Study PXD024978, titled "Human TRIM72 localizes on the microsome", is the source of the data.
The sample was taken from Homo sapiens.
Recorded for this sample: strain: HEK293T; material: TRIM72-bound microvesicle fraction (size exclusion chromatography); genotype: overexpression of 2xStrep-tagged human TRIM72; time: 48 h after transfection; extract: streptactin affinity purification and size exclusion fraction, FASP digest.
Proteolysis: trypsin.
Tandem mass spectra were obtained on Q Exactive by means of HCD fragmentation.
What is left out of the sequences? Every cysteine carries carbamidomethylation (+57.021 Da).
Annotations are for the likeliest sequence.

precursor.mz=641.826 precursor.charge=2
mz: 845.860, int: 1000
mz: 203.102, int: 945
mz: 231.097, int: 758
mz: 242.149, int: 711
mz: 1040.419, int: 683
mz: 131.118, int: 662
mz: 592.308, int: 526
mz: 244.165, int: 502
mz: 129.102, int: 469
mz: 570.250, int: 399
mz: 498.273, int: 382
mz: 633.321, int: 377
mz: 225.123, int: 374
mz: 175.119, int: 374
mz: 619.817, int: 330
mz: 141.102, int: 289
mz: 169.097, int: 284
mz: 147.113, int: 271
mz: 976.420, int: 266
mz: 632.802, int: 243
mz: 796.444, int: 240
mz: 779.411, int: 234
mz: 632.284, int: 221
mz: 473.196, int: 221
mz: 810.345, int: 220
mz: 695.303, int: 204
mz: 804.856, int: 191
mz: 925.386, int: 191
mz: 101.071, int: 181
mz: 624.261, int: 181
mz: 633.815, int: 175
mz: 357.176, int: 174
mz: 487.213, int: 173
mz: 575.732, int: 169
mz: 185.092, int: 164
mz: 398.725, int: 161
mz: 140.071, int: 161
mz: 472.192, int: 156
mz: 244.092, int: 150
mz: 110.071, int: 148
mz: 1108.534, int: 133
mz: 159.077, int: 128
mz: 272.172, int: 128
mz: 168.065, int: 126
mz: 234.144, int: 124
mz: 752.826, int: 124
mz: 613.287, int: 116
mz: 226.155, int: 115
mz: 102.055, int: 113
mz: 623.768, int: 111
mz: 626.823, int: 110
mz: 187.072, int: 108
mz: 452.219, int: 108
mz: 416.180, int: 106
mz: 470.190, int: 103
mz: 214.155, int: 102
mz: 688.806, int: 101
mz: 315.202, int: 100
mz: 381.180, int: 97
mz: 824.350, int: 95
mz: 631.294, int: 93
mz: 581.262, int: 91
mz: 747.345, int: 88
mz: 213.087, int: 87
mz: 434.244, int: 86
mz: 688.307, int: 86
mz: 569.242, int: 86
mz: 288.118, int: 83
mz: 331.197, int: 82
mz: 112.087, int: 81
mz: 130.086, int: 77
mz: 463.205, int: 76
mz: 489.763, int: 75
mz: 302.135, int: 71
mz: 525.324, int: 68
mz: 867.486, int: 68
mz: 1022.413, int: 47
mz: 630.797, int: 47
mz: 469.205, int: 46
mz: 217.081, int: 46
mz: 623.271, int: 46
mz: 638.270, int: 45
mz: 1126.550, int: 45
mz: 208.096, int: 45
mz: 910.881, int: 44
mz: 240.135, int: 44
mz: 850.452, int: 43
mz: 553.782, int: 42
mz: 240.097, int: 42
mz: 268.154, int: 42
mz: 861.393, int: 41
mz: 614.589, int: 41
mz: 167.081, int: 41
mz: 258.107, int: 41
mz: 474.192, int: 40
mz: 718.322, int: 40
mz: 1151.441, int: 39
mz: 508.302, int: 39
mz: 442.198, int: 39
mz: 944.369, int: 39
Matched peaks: 101.071 (Q immonium), 102.055 (E immonium), 112.087 (R-17 immonium), 159.077 (b2), 175.119 (y1), 288.118 (b3), 398.725 (y7^2), 416.180 (b4), 434.244 (y8^2), 469.205 (b5-18), 470.190 (b5-17), 487.213 (b5), 489.763 (y9-17^2), 498.273 (y9^2), 508.302 (y4-17), 525.324 (y4), 553.782 (y10-18^2), 633.321 (precursor-17^2), 779.411 (y7-17), 796.444 (y7), 850.452 (y8-17), 867.486 (y8), 1108.534 (b11)
Top candidate: TGEQAPSSPPRR 0.99
Modifications: none; Share of listed intensity explained: 18%; Bonds covered: 6 of 11; Measured neutral mass: 1281.637 Da